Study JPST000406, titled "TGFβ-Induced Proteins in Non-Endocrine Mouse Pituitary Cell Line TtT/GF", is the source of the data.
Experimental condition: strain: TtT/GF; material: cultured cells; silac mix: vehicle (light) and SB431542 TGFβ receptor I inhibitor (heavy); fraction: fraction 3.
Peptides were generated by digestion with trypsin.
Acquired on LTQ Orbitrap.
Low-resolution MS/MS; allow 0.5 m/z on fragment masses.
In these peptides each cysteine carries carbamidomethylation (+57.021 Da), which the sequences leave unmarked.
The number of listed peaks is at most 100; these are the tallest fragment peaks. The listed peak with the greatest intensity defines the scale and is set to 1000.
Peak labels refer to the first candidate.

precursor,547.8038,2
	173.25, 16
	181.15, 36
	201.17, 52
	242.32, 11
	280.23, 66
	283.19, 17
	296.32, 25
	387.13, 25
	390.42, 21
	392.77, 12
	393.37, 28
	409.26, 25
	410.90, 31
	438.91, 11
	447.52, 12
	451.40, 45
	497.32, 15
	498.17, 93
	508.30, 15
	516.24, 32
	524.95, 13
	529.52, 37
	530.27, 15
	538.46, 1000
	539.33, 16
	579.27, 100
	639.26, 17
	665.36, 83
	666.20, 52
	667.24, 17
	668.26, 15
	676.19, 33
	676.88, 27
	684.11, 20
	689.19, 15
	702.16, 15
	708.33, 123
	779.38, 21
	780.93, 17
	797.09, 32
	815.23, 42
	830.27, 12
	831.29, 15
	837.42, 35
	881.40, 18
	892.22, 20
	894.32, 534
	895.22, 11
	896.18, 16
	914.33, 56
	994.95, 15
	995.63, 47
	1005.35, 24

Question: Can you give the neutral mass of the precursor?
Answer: Evaluating 2 × (m/z − 1.00728) gives 1093.593 Da.

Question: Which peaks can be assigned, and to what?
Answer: 181.15 (y1+), 201.17 (b2+), 280.23 (y2+), 387.13 (b4+), 393.37 (y3+), 498.17 (b5-H2O+ or y8++), 516.24 (b5+), 538.46 (prec-H2O++), 579.27 (y4+), 708.33 (y5+), 815.23 (b7+), 837.42 (y6+), 894.32 (y7+), 895.22 (y7+ isotope), 914.33 (b8+), 995.63 (y8+)

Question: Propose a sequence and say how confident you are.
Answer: VTGEEWLVR[Label:13C(6)] - 99%

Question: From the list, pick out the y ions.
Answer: y1, y2, y3, y4, y5, y6, y7 and y8.

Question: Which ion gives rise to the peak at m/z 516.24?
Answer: The m/z 516.24 peak is b5+, meaning the first 5 residues (VTGEE), charge 1+.

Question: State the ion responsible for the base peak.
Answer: Identity of m/z 538.46: prec-H2O++ - the whole peptide after loss of water.